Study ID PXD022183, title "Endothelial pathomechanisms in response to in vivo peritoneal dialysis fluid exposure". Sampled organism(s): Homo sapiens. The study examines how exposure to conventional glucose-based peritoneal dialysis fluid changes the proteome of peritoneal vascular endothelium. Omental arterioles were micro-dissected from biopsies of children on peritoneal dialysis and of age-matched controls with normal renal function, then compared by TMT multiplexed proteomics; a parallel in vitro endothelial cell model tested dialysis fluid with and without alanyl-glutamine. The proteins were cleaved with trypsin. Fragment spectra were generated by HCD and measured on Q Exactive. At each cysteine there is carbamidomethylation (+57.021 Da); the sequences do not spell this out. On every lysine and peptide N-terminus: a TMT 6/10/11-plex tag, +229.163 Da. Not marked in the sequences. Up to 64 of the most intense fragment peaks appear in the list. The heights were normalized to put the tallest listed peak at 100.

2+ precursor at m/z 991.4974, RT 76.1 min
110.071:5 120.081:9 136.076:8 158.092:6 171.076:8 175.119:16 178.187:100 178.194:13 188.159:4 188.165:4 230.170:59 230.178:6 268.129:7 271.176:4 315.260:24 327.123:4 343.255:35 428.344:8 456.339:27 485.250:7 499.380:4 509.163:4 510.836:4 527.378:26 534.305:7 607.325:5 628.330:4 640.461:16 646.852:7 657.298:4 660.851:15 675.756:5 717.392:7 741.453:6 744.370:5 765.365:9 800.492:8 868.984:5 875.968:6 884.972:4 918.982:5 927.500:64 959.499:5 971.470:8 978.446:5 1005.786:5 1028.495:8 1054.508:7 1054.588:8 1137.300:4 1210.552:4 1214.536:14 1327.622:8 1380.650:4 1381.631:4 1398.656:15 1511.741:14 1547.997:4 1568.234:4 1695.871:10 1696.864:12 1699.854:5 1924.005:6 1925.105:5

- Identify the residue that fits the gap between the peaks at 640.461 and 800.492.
  The gap equals 160.031 and corresponds to cysteine (C) with carbamidomethylation, which has a residue mass of 160.031.

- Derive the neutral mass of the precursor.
  The m/z less the proton mass (1.00728), all multiplied by 2, is 1980.980 Da.

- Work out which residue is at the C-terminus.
  Arginine, i.e. R.

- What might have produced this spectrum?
  ILALCM[Oxidation]GNHELYM[Oxidation]R
Assignment confidence: very high, 99%
Lower-ranked matches: n/a

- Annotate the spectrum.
  175.12  y1
978.45  y7
343.26  b1
456.34  b2
527.38  b3
640.46  b4
800.49  b5
628.33  b9²⁺
158.09  y1-NH3
534.31  y4-CH4SO
971.47  y8-CH4SO
1054.59  b8-CH4SO
315.26  a1
428.34  a2
499.38  a3
959.50  parent-CH4SO²⁺
110.07  imm H
136.08  imm Y
230.17  cleaved tag

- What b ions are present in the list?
  b1, b2, b3, b4, b5 and b9.

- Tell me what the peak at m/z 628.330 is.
  At m/z 628.330 the ion is b9²⁺, which denotes the first 9 residues (ILALCMGNH), charge 2+.